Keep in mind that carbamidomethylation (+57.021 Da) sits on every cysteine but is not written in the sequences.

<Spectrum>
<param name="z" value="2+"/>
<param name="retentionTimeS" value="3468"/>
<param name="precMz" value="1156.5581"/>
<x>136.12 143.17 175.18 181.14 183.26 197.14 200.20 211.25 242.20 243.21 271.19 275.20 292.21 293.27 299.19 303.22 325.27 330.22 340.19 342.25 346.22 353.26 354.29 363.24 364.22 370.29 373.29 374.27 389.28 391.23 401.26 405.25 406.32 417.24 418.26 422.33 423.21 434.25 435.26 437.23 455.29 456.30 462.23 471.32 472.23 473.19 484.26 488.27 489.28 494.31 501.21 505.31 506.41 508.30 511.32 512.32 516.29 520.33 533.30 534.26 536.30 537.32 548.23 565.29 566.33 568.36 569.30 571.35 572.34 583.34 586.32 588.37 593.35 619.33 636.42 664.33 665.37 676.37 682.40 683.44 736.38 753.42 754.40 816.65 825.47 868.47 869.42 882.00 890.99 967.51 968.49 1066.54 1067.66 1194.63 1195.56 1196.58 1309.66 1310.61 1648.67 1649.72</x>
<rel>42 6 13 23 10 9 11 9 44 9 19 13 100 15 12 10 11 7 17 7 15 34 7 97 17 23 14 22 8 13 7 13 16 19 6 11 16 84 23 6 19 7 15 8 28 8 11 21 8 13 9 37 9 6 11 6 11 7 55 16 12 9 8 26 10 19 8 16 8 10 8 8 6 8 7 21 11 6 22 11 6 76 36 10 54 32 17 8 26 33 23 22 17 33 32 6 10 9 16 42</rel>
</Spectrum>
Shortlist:
  YQAAVMPLEDGAVVDANGHAQR, 99%
Modifications: none
Monoisotopic mass: 2311.1015 Da
Error: +0.1 ppm
Backbone bonds with an ion: 17 of 21
From protein: Uncharacterized protein (SPN3US_0022, G5DEB5)
Position in protein: 210-231
Species: Salmonella phage
Precursor neutral mass: 2311.102 Da
Residues whose order the peaks leave open: Y1-Q2, P7-E9, G11-A12
Peak assignments: y1 175.18; b2-NH3 275.20; b2 292.21; y2 303.22; b3-NH3 346.22; b3 363.24; b3 M+1 364.22; y3 374.27; a4 406.32; b4-NH3 417.24; b4-NH3 M+1 418.26; b4 434.25; b4 M+1 435.26; y4-NH3 494.31; a5 505.31; y4 511.32; b5-NH3 516.29; b5 533.30; b5 M+1 534.26; y5 568.36; a6 636.42; b6 664.33; y6 682.40; y6 M+1 683.44; y7-NH3 736.38; y7 753.42; y7 M+1 754.40; y8 868.47; y8 M+1 869.42; y9 967.51; y9 M+1 968.49; y10 1066.54; y10 M+1 1067.66; y12 1194.63; y13 1309.66; y13 M+1 1310.61

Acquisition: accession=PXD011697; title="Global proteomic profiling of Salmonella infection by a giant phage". The sample was obtained from Salmonella phage SPN3US. The sample: material: cells; medium: M9CA medium with glucose. Digestion was done with trypsin. The spectra were recorded on Orbitrap Fusion Lumos. Expect fragment mass errors of up to 0.5 m/z.